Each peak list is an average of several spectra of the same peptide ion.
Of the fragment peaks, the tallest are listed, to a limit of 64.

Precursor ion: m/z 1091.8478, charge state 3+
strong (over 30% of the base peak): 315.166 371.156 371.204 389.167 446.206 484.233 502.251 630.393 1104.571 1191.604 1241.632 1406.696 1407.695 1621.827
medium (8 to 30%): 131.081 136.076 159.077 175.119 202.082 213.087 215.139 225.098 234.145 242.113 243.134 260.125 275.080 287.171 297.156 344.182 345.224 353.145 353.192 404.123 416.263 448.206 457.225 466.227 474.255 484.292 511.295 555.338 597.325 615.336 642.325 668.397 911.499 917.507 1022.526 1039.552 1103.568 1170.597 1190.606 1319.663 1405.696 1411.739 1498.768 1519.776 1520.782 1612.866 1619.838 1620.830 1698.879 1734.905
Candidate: SATELLAYC(+57.02)N(+0.98)ETGYSLSGLAMQN(+0.98)ELALHSK - fairly confident, 85%; else SATELLAYC(+57.02)N(+0.98)ETGYSLSGLAMQ(+0.98)NELALHSK - doubtful, 5%
Localization is not certain.
Modifications: carbamidomethylation on C9, deamidation on N10 and deamidation on N23
Theoretical neutral mass: 3272.5217 Da
Bond coverage: 8 of 29
From protein: L-serine dehydratase 1 (sdaA, P16095)
Peak identities, assuming the first: [(131.08, "a2"), (136.08, "imm Y"), (159.08, "b2"), (234.15, "y2"), (242.11, "b3-H2O"), (260.13, "b3"), (344.18, "int TEL"), (353.19, "y3-H2O"), (371.16, "b4-H2O"), (371.20, "y3"), (389.17, "b4"), (474.26, "a5"), (484.29, "y4"), (502.25, "b5"), (597.33, "b6-H2O"), (615.34, "b6"), (1022.53, "y9-H2O")]

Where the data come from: The biological material was derived from Escherichia coli. These are HCD spectra.